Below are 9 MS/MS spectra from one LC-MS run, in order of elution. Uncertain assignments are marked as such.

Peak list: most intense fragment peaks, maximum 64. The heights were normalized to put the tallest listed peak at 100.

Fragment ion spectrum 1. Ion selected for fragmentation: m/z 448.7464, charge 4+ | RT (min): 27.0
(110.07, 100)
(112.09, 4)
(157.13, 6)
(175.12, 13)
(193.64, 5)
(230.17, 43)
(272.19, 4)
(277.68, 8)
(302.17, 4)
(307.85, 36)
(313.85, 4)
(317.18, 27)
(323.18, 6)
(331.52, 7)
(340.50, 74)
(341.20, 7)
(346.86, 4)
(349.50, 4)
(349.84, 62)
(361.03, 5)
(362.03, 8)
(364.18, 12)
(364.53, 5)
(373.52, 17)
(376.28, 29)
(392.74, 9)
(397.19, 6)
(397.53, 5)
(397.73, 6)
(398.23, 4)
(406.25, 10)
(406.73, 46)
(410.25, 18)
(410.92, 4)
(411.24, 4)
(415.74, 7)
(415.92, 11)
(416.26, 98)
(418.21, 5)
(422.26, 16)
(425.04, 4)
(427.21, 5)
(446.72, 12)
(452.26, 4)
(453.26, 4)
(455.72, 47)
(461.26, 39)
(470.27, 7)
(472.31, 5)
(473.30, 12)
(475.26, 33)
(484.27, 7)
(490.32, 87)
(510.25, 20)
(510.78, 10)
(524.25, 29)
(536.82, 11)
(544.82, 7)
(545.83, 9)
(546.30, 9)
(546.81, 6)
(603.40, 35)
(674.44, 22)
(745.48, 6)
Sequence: (tmt)-RVS(ph)GSGGHAAINK(tmt) 80% or (tmt)-RVSGS(ph)GGHAAINK(tmt) 15%
The site of the modification is ambiguous.
Precursor neutral mass: 1790.956 Da
Fragment ions, assuming the first: y1 +K(tmt) 376.28, y2 +N 490.32, y3 +I 603.40, y4 +A 674.44, y5 +A 745.48, b1++ +(tmt)-R 193.64, b6++ 427.21, b7++ +G 455.72, b8++ +H 524.25, b8+++ 349.84, b9+++ +A 373.52, b10+++ +A 397.19, y2-H2O 472.31, b3-H3PO4++ 277.68, b6-H2O++ 418.21, b7-H3PO4++ 406.73, b7-H2O++ 446.72, b8-H3PO4++ 475.26, b9-H3PO4++ 510.78, b10-H3PO4++ 546.30, imm H 110.07, imm R-NH3 112.09, tag ion 230.17

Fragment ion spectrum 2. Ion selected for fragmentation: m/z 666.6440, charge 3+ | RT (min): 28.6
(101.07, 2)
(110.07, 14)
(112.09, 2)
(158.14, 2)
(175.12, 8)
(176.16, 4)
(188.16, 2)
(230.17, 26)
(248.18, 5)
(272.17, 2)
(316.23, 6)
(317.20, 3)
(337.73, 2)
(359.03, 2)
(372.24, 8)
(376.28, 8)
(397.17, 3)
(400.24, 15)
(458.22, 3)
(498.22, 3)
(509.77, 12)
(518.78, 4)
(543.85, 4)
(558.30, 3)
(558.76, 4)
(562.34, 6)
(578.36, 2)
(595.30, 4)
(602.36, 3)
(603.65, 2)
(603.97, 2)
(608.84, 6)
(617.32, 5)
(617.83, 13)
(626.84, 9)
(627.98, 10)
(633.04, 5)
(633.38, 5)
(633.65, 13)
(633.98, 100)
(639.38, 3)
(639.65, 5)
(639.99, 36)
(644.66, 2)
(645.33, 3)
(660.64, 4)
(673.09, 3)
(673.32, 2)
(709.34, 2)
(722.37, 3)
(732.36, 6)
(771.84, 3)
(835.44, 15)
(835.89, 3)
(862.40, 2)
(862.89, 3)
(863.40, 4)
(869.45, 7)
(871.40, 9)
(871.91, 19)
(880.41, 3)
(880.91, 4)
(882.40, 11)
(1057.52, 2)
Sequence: (tmt)-SK(tmt)S(ph)C(cam)DC(cam)C(cam)GEK(tmt) 90% or (tmt)-S(ph)K(tmt)SC(cam)DC(cam)C(cam)GEK(tmt) 5%
The site of the modification is ambiguous.
Error: +3.8 ppm
Share of listed intensity explained: 38%
Precursor neutral mass: 1996.910 Da
Fragment ions, assuming the first: y1 +K(tmt) 376.28, y3 +GE 562.34, y4 +C(cam) 722.37, y5 +C(cam) 882.40, b1 +(tmt)-S 317.20, b2++ +K(tmt) 337.73, b5++ +S(ph)C(cam)D 558.76, b3-H3PO4++ 372.24, b5-H3PO4++ 509.77, prec-H3PO4+++ 633.98, prec-H2O+++ 660.64, tag ion 230.17

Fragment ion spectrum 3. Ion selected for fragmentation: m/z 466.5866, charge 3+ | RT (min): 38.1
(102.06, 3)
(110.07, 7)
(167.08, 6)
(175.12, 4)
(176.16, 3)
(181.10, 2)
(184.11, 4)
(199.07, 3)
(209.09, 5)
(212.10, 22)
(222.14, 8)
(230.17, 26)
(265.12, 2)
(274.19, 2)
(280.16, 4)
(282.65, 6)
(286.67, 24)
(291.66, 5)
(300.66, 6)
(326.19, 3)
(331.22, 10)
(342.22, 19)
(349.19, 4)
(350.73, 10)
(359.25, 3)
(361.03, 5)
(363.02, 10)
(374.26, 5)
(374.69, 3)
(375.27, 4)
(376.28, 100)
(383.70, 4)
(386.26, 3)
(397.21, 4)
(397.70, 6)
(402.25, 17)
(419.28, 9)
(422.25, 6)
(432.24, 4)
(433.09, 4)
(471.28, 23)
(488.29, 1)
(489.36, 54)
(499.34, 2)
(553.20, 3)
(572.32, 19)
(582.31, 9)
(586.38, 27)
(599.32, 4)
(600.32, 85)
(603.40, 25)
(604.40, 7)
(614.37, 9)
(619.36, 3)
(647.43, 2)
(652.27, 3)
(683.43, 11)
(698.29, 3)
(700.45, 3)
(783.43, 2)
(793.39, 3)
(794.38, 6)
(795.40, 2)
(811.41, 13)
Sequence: (tmt)-TAS(ph)EPNLK(tmt) 99%
Error: +0.8 ppm
Share of listed intensity explained: 66%
Precursor neutral mass: 1396.738 Da
Fragment ions: y1 +K(tmt) 376.28, y2 +L 489.36, y3 +N 603.40, y4 +P 700.45, y4++ 350.73, b1 +(tmt)-T 331.22, b2 +A 402.25, b4 +S(ph)E 698.29, y1-NH3 359.25, y3-NH3 586.38, y4-NH3 683.43, y4-NH3++ 342.22, b3-H3PO4 471.28, b4-H3PO4 600.32, b6-H3PO4 811.41, a2 374.26, int(PN-CO) 184.11, int(PN) 212.10, imm E 102.06, tag ion 230.17

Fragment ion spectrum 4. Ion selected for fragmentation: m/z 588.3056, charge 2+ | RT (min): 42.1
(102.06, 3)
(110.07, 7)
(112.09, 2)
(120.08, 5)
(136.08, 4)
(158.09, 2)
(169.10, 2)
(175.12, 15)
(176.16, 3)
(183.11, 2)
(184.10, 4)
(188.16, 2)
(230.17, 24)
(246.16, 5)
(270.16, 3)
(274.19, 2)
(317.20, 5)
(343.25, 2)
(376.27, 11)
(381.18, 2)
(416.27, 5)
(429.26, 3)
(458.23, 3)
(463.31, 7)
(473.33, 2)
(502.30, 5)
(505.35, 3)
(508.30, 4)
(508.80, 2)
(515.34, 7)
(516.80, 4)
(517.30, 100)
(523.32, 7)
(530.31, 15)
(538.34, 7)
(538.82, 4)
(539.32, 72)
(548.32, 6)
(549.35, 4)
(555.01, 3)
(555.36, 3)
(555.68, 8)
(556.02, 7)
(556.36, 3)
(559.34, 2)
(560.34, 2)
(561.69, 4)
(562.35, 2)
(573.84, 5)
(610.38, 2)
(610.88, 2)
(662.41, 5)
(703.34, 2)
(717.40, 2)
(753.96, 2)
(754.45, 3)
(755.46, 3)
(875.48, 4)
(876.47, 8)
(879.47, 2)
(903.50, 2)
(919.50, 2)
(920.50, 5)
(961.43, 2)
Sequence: (tmt)-SVVFT(ph)SAR 85% or (tmt)-SVVFTS(ph)AR 15%
The site of the modification is ambiguous.
Error: +1.4 ppm
Share of listed intensity explained: 33%
Precursor neutral mass: 1174.597 Da
Fragment ions, assuming the first: y1 +R 175.12, y2 +A 246.16, b1 +(tmt)-S 317.20, b2 +V 416.27, b3 +V 515.34, b4 +F 662.41, y1-NH3 158.09, prec-H3PO4++ 539.32, imm R-NH3 112.09, imm F 120.08, tag ion 230.17

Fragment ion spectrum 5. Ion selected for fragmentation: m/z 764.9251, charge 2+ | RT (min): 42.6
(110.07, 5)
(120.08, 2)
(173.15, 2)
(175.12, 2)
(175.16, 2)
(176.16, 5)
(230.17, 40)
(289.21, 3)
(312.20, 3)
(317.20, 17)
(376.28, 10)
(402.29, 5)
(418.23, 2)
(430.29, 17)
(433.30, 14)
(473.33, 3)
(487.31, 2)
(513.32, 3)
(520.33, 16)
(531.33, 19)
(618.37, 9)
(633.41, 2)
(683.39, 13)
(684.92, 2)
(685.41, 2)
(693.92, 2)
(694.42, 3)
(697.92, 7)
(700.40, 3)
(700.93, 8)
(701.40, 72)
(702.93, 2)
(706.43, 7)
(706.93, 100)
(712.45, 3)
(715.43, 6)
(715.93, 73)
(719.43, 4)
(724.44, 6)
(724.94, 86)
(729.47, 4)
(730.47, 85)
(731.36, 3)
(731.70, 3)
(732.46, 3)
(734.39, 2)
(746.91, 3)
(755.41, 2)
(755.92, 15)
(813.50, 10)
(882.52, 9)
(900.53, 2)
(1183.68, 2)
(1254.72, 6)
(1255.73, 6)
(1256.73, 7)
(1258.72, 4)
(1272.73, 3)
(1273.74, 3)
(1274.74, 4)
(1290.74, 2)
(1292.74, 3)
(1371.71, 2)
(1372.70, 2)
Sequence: (tmt)-SITST(ph)PLSGK(tmt) 99%
Error: +2.7 ppm
Share of listed intensity explained: 54%
Precursor neutral mass: 1527.836 Da
Fragment ions: y1 +K(tmt) 376.28, y2 +G 433.30, y3 +S 520.33, y4 +L 633.41, y5 +P 730.47, b1 +(tmt)-S 317.20, b2 +I 430.29, b3 +T 531.33, b4 +S 618.37, y5-H2O 712.45, y6-H3PO4 813.50, y7-H3PO4 900.53, b3-H2O 513.32, b5-H3PO4 701.40, a1 289.21, a2 402.29, prec-H3PO4++ 715.93, prec-H2O++ 755.92, tag ion 230.17

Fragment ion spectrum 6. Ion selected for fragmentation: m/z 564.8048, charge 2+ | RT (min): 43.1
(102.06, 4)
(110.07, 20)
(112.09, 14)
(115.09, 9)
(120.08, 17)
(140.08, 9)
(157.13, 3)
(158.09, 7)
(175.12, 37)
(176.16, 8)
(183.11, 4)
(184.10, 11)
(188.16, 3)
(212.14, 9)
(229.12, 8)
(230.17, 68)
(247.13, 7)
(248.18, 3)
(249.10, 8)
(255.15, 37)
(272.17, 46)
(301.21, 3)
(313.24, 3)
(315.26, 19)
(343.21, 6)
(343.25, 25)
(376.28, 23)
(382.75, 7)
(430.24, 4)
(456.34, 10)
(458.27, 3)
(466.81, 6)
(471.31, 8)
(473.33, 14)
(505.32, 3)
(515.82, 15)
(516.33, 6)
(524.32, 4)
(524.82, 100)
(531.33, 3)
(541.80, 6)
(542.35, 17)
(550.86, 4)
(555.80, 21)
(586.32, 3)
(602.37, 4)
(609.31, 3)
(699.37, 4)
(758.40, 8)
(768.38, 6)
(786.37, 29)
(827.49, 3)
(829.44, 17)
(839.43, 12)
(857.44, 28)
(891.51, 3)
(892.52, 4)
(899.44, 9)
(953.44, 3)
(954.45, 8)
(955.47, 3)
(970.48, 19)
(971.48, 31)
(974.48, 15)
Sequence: (tmt)-ILY(ph)SAPR 99%
Error: +0.7 ppm
Share of listed intensity explained: 44%
Precursor neutral mass: 1127.595 Da
Fragment ions: y1 +R 175.12, y2 +P 272.17, y3 +A 343.21, y4 +S 430.24, b1 +(tmt)-I 343.25, b2 +L 456.34, b3 +Y(ph) 699.37, b5 +SA 857.44, y1-NH3 158.09, y2-NH3 255.15, b4-H2O 768.38, b5-H2O 839.43, a1 315.26, a5 829.44, prec-H3PO4++ 515.82, prec-H2O++ 555.80, imm R-NH3 112.09, tag ion 230.17

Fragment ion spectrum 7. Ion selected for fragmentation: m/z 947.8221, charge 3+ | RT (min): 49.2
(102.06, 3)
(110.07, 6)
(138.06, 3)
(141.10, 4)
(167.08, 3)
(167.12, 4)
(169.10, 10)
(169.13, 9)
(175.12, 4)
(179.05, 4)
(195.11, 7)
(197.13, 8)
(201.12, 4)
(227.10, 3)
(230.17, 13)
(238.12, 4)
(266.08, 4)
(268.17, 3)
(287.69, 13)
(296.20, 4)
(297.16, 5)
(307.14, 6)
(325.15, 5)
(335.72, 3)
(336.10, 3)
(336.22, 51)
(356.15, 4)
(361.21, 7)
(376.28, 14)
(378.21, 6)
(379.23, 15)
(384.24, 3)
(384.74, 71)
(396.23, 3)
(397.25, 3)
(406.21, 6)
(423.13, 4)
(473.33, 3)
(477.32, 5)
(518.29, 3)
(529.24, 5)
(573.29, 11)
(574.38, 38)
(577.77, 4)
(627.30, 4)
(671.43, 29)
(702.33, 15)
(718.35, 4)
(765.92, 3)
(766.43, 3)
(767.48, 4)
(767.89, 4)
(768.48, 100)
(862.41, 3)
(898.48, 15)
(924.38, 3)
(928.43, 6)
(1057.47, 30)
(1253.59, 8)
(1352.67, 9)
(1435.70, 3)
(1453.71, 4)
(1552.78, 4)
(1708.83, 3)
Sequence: (tmt)-MPDEPEEPVVTVSS(ph)PAVPPPTK(tmt) 75% or (tmt)-MPDEPEEPVVTVS(ph)SPAVPPPTK(tmt) 20%
The site of the modification is ambiguous.
Precursor neutral mass: 2840.444 Da
Fragment ions, assuming the first: y1 +K(tmt) 376.28, y2 +T 477.32, y3 +P 574.38, y3++ 287.69, y4 +P 671.43, y4++ 336.22, y5 +P 768.48, y5++ 384.74, b1 +(tmt)-M 361.21, b3 +PD 573.29, b4 +E 702.33, b6 +PE 928.43, b7 +E 1057.47, b9 +PV 1253.59, b10 +V 1352.67, b11 +T 1453.71, b12 +V 1552.78, b11-H2O 1435.70, b14-H3PO4 1708.83, int(PA-CO) 141.10, int(PP-CO) 167.12, int(PA) 169.10, int(PV-CO) 169.13, int(PP) 195.11, int(PV) 197.13, int(VT) 201.12, int(EP) 227.10, int(PAV) 268.17, int(PVV) 296.20, int(S(ph)PA) 336.10, int(EPE) 356.15, int(PVVT) 397.25, int(SS(ph)PA) 423.13, imm E 102.06, tag ion 230.17

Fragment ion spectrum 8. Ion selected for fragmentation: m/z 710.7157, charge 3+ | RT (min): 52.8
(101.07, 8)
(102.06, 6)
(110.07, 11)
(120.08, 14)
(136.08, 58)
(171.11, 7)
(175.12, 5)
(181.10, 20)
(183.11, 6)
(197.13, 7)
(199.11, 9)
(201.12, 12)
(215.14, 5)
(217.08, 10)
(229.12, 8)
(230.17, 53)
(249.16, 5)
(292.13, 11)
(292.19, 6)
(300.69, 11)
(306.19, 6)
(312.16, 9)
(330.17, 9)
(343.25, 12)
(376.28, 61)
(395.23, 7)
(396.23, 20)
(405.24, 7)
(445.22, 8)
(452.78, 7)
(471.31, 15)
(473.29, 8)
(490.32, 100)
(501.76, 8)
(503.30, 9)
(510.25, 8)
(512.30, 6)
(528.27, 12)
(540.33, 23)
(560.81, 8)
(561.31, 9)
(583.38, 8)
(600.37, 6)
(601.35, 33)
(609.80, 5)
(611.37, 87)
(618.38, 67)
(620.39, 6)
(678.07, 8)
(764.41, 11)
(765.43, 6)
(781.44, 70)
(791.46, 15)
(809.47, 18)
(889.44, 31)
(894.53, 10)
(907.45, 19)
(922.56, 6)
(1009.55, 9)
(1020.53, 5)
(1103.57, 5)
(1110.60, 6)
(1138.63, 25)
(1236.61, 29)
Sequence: (tmt)-LQS(ph)APTLTDIYQNK(tmt) 99%
Error: +3.6 ppm
Share of listed intensity explained: 81%
Precursor neutral mass: 2129.125 Da
Fragment ions: y1 +K(tmt) 376.28, y2 +N 490.32, y3 +Q 618.38, y4 +Y 781.44, y5 +I 894.53, y6 +D 1009.55, y7 +T 1110.60, b1 +(tmt)-L 343.25, b2 +Q 471.31, b6 907.45, b7 +L 1020.53, b9 +TD 1236.61, y2-NH3 473.29, y3-H2O 600.37, y3-NH3 601.35, y4-NH3 764.41, b3-H3PO4 540.33, b4-H3PO4 611.37, b6-H3PO4 809.47, b6-H2O 889.44, b7-H3PO4 922.56, b8-H2O 1103.57, b9-H3PO4 1138.63, int(PT-CO) 171.11, int(PT-H2O) 181.10, int(TL-H2O) 197.13, int(PT) 199.11, int(DI-CO) 201.12, int(TL) 215.14, int(TD) 217.08, int(DI) 229.12, int(YQ) 292.13, int(LTD-H2O) 312.16, int(LTD) 330.17, int(PTLTD) 528.27, imm Q 101.07, imm Y 136.08, tag ion 230.17

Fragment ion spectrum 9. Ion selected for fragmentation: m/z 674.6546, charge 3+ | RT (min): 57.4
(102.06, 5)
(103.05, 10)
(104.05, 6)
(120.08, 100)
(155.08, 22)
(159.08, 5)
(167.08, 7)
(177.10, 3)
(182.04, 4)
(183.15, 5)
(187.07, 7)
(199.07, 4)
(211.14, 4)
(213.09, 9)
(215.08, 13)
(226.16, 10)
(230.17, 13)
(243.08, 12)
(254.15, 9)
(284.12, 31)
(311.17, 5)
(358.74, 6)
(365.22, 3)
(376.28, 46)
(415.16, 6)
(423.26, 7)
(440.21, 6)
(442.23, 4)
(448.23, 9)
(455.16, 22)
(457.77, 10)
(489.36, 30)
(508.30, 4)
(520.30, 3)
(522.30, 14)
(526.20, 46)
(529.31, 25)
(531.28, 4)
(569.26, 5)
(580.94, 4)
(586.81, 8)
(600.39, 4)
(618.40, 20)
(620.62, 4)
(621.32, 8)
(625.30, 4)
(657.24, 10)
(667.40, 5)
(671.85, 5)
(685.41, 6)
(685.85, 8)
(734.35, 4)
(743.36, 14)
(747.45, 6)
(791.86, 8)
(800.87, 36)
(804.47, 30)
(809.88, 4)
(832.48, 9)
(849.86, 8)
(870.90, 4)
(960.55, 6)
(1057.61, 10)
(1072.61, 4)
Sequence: (ac)-S(ph)MPDAMPLPGVGEELK(tmt) 99%
Error: -1.7 ppm
Share of listed intensity explained: 47%
Precursor neutral mass: 2020.942 Da
Fragment ions: y1 +K(tmt) 376.28, y2 +L 489.36, y3 +E 618.40, y4 +E 747.45, y5 +G 804.47, y7 +GV 960.55, y8 +P 1057.61, y8++ 529.31, y3-H2O 600.39, y4-H2O++ 365.22, y8-H2O++ 520.30, b2-H3PO4 243.08, b4-H3PO4 455.16, b5-H3PO4 526.20, b6-H3PO4 657.24, int(PGV) 254.15, int(PDA) 284.12, int(PGVG) 311.17, int(MPDA) 415.16, int(PGVGE) 440.21, int(PGVGEE) 569.26, imm E 102.06, imm M 104.05, tag ion 230.17

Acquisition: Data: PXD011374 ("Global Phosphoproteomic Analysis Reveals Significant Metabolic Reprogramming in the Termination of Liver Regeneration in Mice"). The sample originates from Mus musculus. The study maps protein phosphorylation in mouse liver at day 5 after partial hepatectomy, the termination phase of liver regeneration. It compares this with control liver. Samples were TMT-labelled and pooled, fractionated by high-pH reverse-phase chromatography, and phosphopeptides were enriched before LC-MS/MS. Conditions of this sample: material: liver; extract: phosphopeptides (IMAC enrichment). The protein sample was treated with trypsin for digestion. For these measurements the instrument was Q Exactive Plus and fragmentation was done by HCD.